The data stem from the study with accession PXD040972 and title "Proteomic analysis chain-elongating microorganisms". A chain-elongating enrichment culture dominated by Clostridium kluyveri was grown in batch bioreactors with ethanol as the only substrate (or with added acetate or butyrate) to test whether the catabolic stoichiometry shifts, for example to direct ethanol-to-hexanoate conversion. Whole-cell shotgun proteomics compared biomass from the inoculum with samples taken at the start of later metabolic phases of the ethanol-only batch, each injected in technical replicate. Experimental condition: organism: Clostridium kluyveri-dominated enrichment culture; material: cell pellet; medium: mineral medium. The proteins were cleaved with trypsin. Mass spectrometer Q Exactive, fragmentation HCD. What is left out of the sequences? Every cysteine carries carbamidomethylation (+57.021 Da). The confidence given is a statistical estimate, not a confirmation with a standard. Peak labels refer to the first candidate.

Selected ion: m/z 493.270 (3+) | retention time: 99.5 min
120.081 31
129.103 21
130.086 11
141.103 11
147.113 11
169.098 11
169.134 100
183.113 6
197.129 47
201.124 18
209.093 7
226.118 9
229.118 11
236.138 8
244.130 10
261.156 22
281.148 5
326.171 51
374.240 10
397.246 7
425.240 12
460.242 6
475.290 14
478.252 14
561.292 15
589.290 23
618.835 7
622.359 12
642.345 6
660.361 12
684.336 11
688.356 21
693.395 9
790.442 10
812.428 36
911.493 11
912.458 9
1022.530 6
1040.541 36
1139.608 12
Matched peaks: 147.113 [y1 +K], 261.156 [y2 +N], 374.240 [y3 +L], 475.290 [y4 +T], 622.359 [y5 +F], 693.395 [y6 +A], 790.442 [y7 +P], 1040.541 [y9 +E[Cation:Na]V], 1139.608 [y10 +V], 618.835 [y11²⁺ +P], 589.290 [b6], 688.356 [b7 +V], 129.103 [y1-H2O], 130.086 [y1-NH3], 244.130 [y2-NH3], 1022.530 [y9-H2O], 120.081 [Imm-F]
Top hit: AGIPVEVPAFTLNK + a sodium ion in place of a proton (+21.982 Da) (site open) (fairly confident)
Precursor neutral mass: 1476.788 Da